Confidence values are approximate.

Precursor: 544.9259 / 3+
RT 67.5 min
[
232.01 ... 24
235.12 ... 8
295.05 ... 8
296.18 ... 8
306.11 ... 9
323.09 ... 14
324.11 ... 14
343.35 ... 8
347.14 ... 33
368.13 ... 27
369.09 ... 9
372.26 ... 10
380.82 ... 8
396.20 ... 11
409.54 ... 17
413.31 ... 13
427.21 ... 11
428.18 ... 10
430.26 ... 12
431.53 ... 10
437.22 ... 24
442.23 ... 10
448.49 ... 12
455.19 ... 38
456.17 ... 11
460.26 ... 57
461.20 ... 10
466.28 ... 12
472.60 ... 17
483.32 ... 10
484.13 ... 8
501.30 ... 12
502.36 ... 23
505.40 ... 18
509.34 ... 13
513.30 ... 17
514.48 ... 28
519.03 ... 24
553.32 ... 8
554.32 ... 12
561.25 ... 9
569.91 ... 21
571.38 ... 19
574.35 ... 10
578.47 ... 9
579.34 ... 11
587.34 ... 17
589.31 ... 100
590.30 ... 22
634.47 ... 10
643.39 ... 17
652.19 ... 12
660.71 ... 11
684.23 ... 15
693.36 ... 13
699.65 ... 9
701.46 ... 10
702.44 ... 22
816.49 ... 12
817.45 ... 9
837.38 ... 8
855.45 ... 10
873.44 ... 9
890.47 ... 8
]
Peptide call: QAIEEMNGK(+43.01)ELDGR (90%)
PTMs: carbamylation on K9
Formula: C65H109N21O26S
Theoretical neutral mass: 1631.7573 Da
Error: -0.9 ppm
Share of listed intensity explained: 41%
Backbone bonds with an ion: 9 of 13
Residues the ladder does not order: Q1-I3, E5-M6, G13-R14
Peak identities: {"y2": 232.01, "y3": 347.14, "y7^2": 409.54, "b8^2": 437.22, "b4": 442.23, "y4": 460.26, "y4 13C": 461.20, "y8^2": 466.28, "b5-18": 553.32, "b5 or y5-18": 571.38, "b10^2 or y10-18^2": 587.34, "y5": 589.31, "y5 13C": 590.30, "y11^2": 660.71, "b12^2": 701.46, "b6": 702.44, "b7": 816.49, "b8": 873.44}

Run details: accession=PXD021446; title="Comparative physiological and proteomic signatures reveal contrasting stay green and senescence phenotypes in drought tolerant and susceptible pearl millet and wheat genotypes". Species in the dataset: Triticum aestivum and [Pennisetum] glaucum subsp. monodii. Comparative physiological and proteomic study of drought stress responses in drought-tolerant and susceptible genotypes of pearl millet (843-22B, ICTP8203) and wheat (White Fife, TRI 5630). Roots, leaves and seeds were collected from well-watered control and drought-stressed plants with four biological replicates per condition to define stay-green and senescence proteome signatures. Recorded for this sample: extract: total protein, SDS-PAGE pre-fractionated, in-gel tryptic digest. enzyme=trypsin. Spectra were recorded on LTQ Orbitrap Elite using CID fragmentation. Fragments were measured at unit resolution, so match them within 0.5 m/z.